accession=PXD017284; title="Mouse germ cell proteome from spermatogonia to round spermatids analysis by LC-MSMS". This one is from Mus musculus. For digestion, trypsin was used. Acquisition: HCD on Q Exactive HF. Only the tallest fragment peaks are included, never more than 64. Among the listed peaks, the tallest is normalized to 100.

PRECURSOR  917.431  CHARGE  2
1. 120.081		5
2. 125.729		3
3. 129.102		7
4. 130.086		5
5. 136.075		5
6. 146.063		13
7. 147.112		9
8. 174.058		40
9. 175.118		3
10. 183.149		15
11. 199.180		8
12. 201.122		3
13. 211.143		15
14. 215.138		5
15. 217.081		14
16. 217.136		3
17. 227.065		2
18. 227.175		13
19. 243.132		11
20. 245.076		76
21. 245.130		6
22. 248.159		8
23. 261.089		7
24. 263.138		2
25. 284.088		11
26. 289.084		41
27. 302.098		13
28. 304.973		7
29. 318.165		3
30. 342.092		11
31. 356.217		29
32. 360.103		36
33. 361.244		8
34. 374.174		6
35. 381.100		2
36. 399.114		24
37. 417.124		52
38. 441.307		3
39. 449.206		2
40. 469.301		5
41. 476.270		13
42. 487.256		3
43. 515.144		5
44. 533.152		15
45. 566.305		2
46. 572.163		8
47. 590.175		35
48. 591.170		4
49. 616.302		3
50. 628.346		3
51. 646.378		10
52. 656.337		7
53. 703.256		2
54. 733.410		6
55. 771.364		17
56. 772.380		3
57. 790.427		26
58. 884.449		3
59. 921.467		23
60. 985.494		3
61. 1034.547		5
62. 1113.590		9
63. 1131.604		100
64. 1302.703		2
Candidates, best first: {"[Acetyl]-MDEDGLPLMGSGIDLTK": "very strong"}
Mods: acetylation on the N-terminus | Molecular formula: C77H128N18O29S2 | Calculated monoisotopic mass: 1832.8536 Da | Intensity explained: 78% | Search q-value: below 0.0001 | Protein: WASH complex subunit 3 (Washc3, Q9CR27) | Position in protein: 1-17 | Taxon: Mus musculus | Observed mass: 1832.847 Da
Matched peaks:
m/z 1131.604: y11
m/z 245.076: int(DE)
m/z 417.124: int(DEDG)
m/z 289.084: b2
m/z 174.058: b1
m/z 360.103: int(DED)
m/z 590.175: b5
m/z 790.427: y8
m/z 921.467: y9
m/z 211.143: int(LP)
m/z 533.152: b4
m/z 183.149: int(LP-CO)
m/z 217.081: int(DE-CO)
m/z 146.063: a1
m/z 476.270: y4
m/z 302.098: int(EDG)
m/z 342.092: int(DED-H2O)
m/z 284.088: int(EDG-H2O)
m/z 646.378: y6
m/z 1113.590: y11-H2O
m/z 147.112: y1
m/z 572.163: b5-H2O
m/z 361.244: y3
m/z 248.159: y2
m/z 261.089: a2
m/z 129.102: y1-H2O
m/z 733.410: y7
m/z 245.130: int(LM)
m/z 215.138: int(LT)
m/z 1034.547: y10
m/z 515.144: b4-H2O
m/z 130.086: y1-NH3
m/z 217.136: int(LM-CO)
m/z 227.065: int(DE-H2O)
m/z 566.305: y11++
m/z 703.256: b6